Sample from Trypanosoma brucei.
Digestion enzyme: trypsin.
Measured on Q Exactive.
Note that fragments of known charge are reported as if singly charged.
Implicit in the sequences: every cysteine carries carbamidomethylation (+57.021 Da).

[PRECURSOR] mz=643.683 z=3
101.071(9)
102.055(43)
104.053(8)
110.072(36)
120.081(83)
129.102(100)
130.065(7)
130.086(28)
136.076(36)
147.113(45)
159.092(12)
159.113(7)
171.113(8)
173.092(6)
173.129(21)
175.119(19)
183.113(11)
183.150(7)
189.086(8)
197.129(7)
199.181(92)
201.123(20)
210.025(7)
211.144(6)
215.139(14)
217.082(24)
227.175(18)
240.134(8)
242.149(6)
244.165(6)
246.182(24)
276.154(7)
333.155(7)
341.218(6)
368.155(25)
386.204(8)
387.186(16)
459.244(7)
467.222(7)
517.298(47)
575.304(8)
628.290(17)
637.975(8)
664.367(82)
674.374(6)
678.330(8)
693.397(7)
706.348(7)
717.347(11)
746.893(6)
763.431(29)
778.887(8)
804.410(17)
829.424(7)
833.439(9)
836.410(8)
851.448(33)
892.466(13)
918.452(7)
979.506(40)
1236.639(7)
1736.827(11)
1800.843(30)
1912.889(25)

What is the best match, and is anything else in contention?
#1 LITEHVGTVSEVFLQEK (99%)

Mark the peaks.
101.071 is immonium Q; 102.055 is immonium E; 110.072 is immonium H; 120.081 is immonium F; 129.102 is y1-H2O; 130.086 is y1-NH3; 147.113 is y1; 173.129 is internal TV-CO; 183.113 is internal TV-H2O; 189.086 is internal SE-CO; 197.129 is internal IT-H2O; 199.181 is a2; 201.123 is internal TV; 215.139 is internal IT; 217.082 is internal SE; 227.175 is b2; 242.149 is internal LQ; 276.154 is y2; 368.155 is internal TEH; 386.204 is y3-H2O; 387.186 is y3-NH3; 467.222 is internal TEHV; 517.298 is y4; 664.367 is y5; 693.397 is b6; 763.431 is y6; 833.439 is b8-H2O; 851.448 is b8; 892.466 is y7; 979.506 is y8; 1236.639 is y11